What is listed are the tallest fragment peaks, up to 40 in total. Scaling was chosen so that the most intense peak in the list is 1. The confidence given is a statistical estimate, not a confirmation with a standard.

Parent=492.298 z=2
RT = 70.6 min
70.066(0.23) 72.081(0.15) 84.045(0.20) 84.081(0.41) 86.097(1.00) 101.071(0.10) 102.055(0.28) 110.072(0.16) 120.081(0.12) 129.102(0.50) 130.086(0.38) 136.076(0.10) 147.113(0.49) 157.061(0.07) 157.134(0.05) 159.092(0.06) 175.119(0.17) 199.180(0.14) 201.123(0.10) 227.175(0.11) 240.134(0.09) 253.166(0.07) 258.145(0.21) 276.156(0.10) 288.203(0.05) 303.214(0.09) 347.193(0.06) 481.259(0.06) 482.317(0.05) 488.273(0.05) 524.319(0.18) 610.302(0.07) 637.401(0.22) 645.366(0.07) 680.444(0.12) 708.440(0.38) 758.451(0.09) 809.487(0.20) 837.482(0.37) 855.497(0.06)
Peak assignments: 147.11 y1 +K | 276.16 y2 +E | 347.19 y3 +A | 524.32 b4 | 637.40 b5 +L | 708.44 b6 +A | 837.48 b7 +E | 129.10 y1-H2O | 130.09 y1-NH3 | 258.15 y2-H2O | 680.44 a6 | 809.49 a7 | 72.08 Imm-V | 84.05 Imm-E-H2O | 84.08 Imm-K-NH3 | 86.10 Imm-L/I | 102.06 Imm-E
Suggested sequence: [Delta:H(2)C(2)]-LRVELAEK
Chance of being right: 0.30
Runners-up: none
Neutral mass: 982.581 Da

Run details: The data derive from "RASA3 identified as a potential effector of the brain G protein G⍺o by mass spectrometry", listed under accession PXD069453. Material from Mus musculus was analysed. The sample: material: whole brain lysate immunoprecipitate; treatment: control IgG IP; extract: gel plug in-gel tryptic digest. Peptides were produced with trypsin as the protease. Spectra from Q Exactive Plus, fragmentation method HCD.